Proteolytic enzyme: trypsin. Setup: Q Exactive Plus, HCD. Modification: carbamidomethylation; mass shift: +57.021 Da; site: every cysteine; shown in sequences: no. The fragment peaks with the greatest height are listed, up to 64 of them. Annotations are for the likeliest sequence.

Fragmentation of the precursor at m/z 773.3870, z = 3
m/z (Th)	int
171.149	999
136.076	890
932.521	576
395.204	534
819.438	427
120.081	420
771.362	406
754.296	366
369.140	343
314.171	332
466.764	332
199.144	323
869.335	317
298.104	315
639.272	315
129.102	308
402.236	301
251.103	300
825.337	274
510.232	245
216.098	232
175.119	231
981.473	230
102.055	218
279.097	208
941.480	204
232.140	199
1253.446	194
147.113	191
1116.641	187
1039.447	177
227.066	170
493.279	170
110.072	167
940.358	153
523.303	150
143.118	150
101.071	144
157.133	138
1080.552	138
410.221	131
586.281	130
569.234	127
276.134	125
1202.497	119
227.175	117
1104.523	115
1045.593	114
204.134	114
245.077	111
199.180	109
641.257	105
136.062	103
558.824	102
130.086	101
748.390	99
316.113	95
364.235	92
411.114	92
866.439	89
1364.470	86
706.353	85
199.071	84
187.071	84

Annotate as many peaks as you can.
imm(Y) = 136.08, b9 = 932.52, b8 = 819.44, y8-H3PO4 = 771.36, b9 2+ = 466.76, y8 = 869.34, y1-H2O = 129.10, y4 = 402.24, imm(E) = 102.06, y10-H3PO4 = 941.48, y1 = 147.11, b11 = 1116.64, y10 = 1039.45, b4 = 493.28, imm(H) = 110.07, b10 2+ = 523.30, imm(Q) = 101.07, b8 2+ = 410.22, y6-H3PO4 = 586.28, y5 = 569.23, y11 = 1202.50, b2 = 227.18, y11-H3PO4 = 1104.52, b10 = 1045.59, y2 = 204.13, a2 = 199.18, b11 2+ = 558.82, y1-NH3 = 130.09, b7 = 748.39, b3 = 364.24

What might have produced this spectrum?
LIHEPSAALLAYGIGQDS(+79.97)PTGK 98%

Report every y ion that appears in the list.
y1, y2, y4, y5, y8, y10 and y11.

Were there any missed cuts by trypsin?
No missed cleavages.